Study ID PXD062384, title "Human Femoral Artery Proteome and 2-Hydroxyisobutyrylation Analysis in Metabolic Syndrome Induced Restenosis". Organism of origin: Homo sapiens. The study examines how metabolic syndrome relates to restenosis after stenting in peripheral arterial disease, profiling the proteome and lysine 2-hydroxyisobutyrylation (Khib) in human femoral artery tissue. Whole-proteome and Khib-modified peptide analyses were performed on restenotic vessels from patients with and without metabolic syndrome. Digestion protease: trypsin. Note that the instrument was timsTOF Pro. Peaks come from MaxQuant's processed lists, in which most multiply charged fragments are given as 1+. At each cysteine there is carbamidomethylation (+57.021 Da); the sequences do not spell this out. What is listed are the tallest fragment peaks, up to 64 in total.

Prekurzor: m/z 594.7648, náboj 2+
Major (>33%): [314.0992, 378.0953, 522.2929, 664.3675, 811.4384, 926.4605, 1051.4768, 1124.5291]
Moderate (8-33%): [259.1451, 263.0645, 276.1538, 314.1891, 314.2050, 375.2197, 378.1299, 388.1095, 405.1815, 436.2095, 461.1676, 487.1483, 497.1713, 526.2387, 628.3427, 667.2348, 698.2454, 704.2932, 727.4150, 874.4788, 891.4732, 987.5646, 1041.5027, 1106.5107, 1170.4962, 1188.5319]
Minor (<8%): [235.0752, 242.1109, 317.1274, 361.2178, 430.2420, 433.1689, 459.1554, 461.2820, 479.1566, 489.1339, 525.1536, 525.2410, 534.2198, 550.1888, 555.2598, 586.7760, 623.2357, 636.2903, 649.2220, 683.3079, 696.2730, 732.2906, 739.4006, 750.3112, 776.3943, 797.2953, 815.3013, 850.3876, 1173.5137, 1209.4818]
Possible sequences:
1. [Acetyl]-MENYSFLDK: 85%
Modifications: acetylation on the N-terminus
Calculated monoisotopic mass: 1187.5169 Da
Backbone bonds with an ion: 2 of 8
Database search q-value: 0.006
Organism: Homo sapiens
Observed mass: 1187.515 Da
Residues whose order the peaks leave open: M1-S5, L7-K9
Fragment assignments: 375.2197 -> y3; 522.2929 -> y4; 649.2220 -> b5-H2O; 667.2348 -> b5; 797.2953 -> b6-NH3; 1188.5319 -> parent